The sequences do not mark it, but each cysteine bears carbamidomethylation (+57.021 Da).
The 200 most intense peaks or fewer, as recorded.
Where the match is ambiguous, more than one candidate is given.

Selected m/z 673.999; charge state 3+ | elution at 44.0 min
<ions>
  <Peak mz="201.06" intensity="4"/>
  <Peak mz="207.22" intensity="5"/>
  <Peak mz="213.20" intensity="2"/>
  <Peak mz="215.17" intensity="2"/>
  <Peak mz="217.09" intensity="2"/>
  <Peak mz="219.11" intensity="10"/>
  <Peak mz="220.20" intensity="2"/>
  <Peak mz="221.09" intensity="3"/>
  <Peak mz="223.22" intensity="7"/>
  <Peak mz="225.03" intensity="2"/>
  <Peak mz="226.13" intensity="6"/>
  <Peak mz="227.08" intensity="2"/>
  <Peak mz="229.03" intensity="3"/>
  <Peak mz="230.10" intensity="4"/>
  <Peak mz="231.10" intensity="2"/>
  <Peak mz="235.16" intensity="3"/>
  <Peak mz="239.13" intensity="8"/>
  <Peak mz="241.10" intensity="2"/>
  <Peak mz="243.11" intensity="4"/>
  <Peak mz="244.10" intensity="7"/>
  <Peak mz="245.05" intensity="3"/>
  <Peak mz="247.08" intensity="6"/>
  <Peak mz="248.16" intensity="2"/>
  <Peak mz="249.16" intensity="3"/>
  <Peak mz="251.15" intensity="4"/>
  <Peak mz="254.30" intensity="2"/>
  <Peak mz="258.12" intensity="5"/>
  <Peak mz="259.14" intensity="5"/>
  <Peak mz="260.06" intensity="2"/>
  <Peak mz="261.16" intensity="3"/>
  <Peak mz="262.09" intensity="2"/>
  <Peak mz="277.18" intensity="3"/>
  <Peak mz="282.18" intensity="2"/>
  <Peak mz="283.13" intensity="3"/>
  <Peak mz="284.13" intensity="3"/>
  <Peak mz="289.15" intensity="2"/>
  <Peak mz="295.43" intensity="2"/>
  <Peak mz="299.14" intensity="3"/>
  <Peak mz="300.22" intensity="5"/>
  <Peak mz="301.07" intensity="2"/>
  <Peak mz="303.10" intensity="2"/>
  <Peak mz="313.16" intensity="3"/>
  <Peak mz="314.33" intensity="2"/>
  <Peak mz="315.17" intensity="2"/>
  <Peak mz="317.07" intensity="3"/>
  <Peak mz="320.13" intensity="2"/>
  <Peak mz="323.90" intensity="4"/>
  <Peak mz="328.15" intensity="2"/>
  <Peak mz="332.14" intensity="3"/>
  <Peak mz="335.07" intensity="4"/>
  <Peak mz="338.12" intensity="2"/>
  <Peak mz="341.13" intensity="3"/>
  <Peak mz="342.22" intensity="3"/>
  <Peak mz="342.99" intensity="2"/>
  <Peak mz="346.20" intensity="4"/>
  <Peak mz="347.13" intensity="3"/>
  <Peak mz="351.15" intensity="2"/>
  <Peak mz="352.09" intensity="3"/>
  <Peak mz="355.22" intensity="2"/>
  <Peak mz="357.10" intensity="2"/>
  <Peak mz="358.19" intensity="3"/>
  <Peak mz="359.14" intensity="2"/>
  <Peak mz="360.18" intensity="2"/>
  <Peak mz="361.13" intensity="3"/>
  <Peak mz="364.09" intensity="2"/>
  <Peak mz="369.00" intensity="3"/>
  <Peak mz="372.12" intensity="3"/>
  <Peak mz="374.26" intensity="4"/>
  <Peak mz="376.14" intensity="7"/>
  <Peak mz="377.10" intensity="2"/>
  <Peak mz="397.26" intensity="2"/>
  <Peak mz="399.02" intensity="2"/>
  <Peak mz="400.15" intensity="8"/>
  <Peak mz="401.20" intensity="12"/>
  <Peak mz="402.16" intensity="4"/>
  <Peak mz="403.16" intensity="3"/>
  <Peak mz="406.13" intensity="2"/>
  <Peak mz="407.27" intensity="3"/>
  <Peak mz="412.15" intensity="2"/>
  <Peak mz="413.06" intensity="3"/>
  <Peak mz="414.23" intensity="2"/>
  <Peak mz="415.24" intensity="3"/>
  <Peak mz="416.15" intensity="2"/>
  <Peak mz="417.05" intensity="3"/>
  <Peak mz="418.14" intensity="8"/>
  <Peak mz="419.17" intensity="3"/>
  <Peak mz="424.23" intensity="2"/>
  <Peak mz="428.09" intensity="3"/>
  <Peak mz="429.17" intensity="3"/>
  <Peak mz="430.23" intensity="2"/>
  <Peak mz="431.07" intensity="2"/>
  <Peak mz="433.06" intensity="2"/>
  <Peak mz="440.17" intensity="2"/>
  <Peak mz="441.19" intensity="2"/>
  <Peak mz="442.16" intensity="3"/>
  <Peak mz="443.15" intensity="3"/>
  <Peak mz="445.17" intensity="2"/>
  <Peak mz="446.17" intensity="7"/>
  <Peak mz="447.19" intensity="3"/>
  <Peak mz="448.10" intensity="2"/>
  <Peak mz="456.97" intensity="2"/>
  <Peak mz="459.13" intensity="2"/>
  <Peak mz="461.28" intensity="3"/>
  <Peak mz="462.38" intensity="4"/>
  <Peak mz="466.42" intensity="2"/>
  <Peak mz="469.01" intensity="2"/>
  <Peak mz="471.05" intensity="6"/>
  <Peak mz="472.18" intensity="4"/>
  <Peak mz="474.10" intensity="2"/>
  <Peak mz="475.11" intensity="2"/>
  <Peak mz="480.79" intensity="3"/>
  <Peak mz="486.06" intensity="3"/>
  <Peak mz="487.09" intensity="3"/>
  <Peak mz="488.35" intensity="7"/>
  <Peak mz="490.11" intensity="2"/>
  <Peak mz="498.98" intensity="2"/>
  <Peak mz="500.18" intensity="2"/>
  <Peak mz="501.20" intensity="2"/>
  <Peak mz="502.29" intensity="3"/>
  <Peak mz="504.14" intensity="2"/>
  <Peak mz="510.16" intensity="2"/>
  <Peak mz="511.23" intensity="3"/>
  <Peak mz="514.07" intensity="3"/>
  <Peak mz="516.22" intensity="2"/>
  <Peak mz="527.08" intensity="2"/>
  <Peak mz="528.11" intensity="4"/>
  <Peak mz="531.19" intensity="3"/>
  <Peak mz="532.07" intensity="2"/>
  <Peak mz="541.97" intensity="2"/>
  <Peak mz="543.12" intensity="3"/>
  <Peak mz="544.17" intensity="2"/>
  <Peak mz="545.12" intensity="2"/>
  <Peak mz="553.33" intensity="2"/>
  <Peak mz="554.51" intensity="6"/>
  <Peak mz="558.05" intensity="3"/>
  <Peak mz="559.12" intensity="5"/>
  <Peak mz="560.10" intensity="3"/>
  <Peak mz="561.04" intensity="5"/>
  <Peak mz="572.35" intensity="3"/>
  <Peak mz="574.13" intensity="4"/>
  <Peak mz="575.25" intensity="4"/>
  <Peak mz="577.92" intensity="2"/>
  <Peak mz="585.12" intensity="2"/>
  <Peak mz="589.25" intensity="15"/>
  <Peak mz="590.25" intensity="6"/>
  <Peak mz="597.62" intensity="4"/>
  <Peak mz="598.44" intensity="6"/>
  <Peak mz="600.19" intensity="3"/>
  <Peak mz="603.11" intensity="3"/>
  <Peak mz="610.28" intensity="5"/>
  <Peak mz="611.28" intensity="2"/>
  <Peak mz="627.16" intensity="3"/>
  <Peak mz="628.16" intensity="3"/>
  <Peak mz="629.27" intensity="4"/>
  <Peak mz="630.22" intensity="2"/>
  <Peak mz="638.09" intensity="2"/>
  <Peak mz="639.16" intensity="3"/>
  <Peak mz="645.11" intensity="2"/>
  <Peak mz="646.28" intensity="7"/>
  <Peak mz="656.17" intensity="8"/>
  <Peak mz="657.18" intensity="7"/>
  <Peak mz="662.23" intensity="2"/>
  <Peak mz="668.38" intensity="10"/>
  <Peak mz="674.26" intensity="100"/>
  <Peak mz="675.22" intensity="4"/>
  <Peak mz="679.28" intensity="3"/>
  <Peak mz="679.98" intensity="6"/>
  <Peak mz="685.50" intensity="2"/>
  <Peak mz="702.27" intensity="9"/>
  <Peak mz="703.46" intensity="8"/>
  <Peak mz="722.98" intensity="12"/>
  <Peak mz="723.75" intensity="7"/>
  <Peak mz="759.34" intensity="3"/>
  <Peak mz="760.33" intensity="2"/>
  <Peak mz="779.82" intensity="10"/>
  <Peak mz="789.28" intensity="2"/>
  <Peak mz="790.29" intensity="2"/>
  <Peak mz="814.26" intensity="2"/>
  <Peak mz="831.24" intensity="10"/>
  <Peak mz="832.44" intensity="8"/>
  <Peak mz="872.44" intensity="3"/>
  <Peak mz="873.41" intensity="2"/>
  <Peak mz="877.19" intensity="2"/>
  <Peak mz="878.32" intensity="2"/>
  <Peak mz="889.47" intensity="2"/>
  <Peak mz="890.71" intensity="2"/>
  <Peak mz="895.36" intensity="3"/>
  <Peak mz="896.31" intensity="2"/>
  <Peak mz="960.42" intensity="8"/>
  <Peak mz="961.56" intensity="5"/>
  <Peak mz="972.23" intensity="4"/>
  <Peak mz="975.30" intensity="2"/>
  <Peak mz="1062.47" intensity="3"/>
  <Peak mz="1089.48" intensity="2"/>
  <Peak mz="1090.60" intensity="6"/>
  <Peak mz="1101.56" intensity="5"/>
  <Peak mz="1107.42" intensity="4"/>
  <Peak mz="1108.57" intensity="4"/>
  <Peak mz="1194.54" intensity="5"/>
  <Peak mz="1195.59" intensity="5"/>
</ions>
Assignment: QNGYLSYSFEELTNARK (very strong, 99%)
Share of listed intensity explained: 14% | Bond coverage: 14 of 16 | Source protein: Uncharacterized oxidoreductase YqkF (yqkF, P54569) | Precursor neutral mass: 2018.975 Da | Residues the ladder does not order: Q1-N2, R16-K17
Ion assignments: 589.25 y5, 722.98 y12^2+, 831.24 y7, 779.82 y13^2+, 702.27 y6, 960.42 y8, 488.35 y4, 590.25 y5 isotope, 554.51 y9^2+, 300.22 b3, 961.56 y8 isotope, 1194.54 y10, 243.11 b2, 374.26 y3, 1107.42 y9, 679.28 y11^2+, 480.79 y8^2+, 889.47 y15^2+, 303.10 y2

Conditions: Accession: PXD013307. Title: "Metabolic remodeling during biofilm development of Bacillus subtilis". In terms of species, the sample is from Bacillus subtilis subsp. subtilis NCIB 3610 = ATCC 6051 = DSM 10. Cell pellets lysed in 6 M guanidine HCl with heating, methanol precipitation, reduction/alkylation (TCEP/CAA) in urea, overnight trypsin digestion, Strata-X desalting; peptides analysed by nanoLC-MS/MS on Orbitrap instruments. The protease here was trypsin. These are HCD spectra. The fragment scans are low resolution (about ±0.5 m/z).